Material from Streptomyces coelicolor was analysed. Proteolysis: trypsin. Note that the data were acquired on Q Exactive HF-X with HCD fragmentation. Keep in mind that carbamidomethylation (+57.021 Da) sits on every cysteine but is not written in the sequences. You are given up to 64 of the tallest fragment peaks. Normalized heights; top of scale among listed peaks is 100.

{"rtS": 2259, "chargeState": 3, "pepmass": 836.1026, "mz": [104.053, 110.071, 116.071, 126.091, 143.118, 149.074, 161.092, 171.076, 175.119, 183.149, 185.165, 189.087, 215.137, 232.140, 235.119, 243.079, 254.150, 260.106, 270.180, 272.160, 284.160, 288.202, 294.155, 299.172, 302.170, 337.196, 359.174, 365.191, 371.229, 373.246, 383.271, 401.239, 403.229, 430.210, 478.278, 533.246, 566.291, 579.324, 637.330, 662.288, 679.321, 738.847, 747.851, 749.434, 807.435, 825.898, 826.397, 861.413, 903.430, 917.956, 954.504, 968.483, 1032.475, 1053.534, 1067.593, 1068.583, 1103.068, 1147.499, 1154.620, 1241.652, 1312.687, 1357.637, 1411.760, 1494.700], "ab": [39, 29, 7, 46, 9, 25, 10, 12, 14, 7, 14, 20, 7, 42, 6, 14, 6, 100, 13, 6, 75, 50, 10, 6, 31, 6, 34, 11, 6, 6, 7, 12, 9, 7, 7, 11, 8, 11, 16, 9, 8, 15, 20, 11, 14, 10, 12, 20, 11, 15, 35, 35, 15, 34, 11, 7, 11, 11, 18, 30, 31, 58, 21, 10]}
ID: STLVK(+42.01)TIAGVHPIDEGAIEWDGR
ID confidence: 0.99
Elemental formula: C111H176N30O36; Explained intensity: 55%; Cleavages seen: 16 of 22; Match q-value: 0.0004; From protein: Probable ABC-transport system ATP binding protein (SCO6010, O50504); Position in protein: 46-68; Species: Streptomyces coelicolor; Order not shown by the fragments: S1-T2, G9-V10, P12-I13, G16-I18, W20-D21
Peak identities:
m/z 110.071: immonium H
m/z 126.091: immonium K(ac)-NH3
m/z 143.118: immonium K(ac)
m/z 161.092: a(2)
m/z 171.076: b(2)-H2O
m/z 175.119: y(1)
m/z 189.087: b(2)
m/z 215.137: internal TL
m/z 232.140: y(2)
m/z 235.119: internal HP
m/z 254.150: internal K(+42.01)T-H2O
m/z 270.180: internal VK(+42.01)
m/z 272.160: internal K(+42.01)T
m/z 284.160: b(3)-H2O
m/z 294.155: internal GVH
m/z 302.170: b(3)
m/z 365.191: internal AGVH
m/z 371.229: internal VK(+42.01)T
m/z 373.246: a(4)
m/z 401.239: b(4)
m/z 533.246: y(4)
m/z 662.288: y(5)
m/z 679.321: y(12)++
m/z 738.847: y(13)-H2O++
m/z 747.851: y(13)++
m/z 825.898: y(15)++
m/z 826.397: y(15)++ isotope
m/z 861.413: y(16)++
m/z 903.430: y(8)
m/z 917.956: y(17)++
m/z 968.483: y(18)++
m/z 1032.475: y(9)
m/z 1053.534: y(19)++
m/z 1103.068: y(20)++
m/z 1147.499: y(10)
m/z 1357.637: y(12)
m/z 1494.700: y(13)